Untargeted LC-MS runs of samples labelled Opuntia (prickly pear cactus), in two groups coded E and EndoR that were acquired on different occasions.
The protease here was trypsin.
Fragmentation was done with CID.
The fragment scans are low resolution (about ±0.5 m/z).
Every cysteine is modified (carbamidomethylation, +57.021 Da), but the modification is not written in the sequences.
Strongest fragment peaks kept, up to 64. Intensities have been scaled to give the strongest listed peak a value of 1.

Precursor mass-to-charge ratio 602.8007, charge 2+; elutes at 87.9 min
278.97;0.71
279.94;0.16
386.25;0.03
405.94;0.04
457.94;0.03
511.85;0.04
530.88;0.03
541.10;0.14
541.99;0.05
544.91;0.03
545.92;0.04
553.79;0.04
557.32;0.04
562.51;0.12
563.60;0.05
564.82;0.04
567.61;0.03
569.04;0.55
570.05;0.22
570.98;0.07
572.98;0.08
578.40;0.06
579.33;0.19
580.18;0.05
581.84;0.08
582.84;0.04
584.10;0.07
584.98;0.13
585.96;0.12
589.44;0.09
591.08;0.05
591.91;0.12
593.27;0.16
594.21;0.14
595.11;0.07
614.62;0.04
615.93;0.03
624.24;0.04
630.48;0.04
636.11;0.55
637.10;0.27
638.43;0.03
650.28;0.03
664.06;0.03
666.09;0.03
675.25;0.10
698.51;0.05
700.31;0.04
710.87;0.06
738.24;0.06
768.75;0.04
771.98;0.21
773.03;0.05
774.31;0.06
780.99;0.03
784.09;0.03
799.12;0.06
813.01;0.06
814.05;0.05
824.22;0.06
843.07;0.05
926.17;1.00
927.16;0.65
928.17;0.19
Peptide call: YELYPFIPY
Assignment confidence: high
Molecular formula: C63H81N9O15
Error: +1.4 ppm
Bonds covered: 4 of 8
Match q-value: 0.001
Measured neutral mass: 1203.587 Da
Specificity: one end was not made by the enzyme
Order not fixed by the main ion series: Y1-L3, F6-I7, P8-Y9
Peak identities: {"y2": 278.97, "b3": 405.94, "a4": 541.10, "b4": 569.04, "b4 13C": 570.05, "y5": 636.11, "y5 13C": 637.10, "b5": 666.09, "b7": 926.17, "b7 13C": 927.16}